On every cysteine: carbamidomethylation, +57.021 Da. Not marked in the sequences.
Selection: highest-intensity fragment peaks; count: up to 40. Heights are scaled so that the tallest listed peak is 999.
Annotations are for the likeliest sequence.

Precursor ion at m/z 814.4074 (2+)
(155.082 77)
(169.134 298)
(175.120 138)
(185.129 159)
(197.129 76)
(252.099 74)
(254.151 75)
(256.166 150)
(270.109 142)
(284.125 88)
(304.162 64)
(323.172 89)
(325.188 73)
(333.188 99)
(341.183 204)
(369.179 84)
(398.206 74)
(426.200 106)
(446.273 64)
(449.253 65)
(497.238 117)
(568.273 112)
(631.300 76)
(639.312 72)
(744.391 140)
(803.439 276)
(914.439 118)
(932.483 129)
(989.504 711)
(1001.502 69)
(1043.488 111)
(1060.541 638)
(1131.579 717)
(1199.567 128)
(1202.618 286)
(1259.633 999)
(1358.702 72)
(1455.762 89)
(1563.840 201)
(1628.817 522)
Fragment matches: 155.082 is internal GP | 169.134 is internal PV-CO | 175.120 is y1 | 197.129 is internal PV | 252.099 is b3-H2O | 254.151 is internal GPV | 270.109 is b3 | 325.188 is internal PVGA | 333.188 is y3 | 341.183 is a4 | 369.179 is b4 | 398.206 is a5 | 426.200 is b5 | 446.273 is y4 | 497.238 is b6 | 568.273 is b7 | 639.312 is b8 | 803.439 is y8 | 932.483 is y9 | 989.504 is y10 | 1060.541 is y11 | 1131.579 is y12 | 1202.618 is y13 | 1259.633 is y14 | 1358.702 is y15 | 1455.762 is y16
Peptide call: N[Deamidated]GPVGAAAGEGTAQITGR 95%
Elemental formula: C66H110N22O26
Calculated mass: 1626.7962 Da
Error: +2.5 ppm
Matched intensity: 75%
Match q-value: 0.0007
From protein: Arginase (rocF, A0ABY3YWL7)
Protein positions: 136-153

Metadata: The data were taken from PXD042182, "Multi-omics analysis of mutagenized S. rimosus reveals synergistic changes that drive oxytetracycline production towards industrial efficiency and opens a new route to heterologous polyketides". Species sampled: Streptomyces rimosus subsp. rimosus. The digest was prepared with trypsin. Spectra from Q Exactive HF. Multiply charged fragments may be listed at their singly charged m/z, since the data were charge-deconvoluted.